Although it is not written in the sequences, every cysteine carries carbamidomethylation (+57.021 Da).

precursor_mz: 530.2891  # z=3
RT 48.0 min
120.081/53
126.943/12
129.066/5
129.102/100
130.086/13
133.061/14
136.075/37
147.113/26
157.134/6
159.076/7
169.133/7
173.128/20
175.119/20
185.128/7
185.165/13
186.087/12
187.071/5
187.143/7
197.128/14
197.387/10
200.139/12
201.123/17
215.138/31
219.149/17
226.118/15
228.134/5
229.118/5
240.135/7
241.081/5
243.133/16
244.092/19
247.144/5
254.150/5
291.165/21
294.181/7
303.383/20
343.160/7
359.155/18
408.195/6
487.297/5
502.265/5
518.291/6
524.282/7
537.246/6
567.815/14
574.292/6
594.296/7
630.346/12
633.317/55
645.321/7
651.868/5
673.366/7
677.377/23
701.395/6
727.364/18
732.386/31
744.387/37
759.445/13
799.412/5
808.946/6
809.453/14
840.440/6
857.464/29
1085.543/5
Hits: {"KTDITANLVDQVSGK": "99%"}
PTMs: none | Cleavages seen: 7 of 14 | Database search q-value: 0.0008 | Order not shown by the fragments: K1-A6, Q11-V12, S13-G14
Fragment annotation: {"y1 +K": 147.113, "y3 +SG": 291.165, "y5 +QV": 518.291, "y6 +D": 633.317, "y7 +V": 732.386, "b6": 630.346, "b7 +N": 744.387, "b8 +L": 857.464, "y1-H2O": 129.102, "y1-NH3": 130.086, "b7-NH3": 727.364, "b8-NH3": 840.440, "parent-H2O+++": 524.282, "internal VDQ": 343.160}

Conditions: For digestion, trypsin was used. Spectra were acquired by HCD fragmentation.